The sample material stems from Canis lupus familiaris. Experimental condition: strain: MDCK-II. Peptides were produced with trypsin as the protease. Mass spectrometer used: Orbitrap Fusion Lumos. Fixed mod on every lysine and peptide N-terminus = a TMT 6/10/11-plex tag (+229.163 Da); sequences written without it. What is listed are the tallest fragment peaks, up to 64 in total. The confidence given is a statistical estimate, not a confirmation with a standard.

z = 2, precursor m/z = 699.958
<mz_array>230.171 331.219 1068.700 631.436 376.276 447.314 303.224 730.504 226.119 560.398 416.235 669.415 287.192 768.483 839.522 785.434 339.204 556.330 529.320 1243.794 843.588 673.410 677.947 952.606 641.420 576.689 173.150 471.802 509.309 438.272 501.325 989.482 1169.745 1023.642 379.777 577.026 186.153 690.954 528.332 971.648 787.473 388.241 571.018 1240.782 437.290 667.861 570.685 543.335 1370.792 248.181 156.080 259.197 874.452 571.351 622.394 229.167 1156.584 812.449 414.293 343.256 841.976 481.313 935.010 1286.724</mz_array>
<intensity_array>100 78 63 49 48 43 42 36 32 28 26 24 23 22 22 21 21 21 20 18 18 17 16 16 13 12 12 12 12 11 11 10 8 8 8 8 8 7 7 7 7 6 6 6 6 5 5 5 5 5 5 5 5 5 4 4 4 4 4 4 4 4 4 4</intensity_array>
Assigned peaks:
376.276 y1 +K
447.314 y2 +A
560.398 y3 +L
631.436 y4 +A
730.504 y5 +V
843.588 y6 +I
971.648 y7 +Q
1068.700 y8 +P
331.219 b1 +T
556.330 b3 +PQ
669.415 b4 +I
768.483 b5 +V
839.522 b6 +A
952.606 b7 +L
1023.642 b8 +A
303.224 a1
528.332 a3
641.420 a4
690.954 prec-H2O²⁺
226.119 int PQ
339.204 int PQI
438.272 int PQIV
509.309 int PQIVA
622.394 int PQIVAL
230.171 intact tag
Putative peptide: TPQIVALAK
Chance of being right: 99%
Chemical formula: C59[13C]8H117N13[15N]2O16 | Monoisotopic mass: 1397.9012 Da | Precursor neutral mass: 1397.901 Da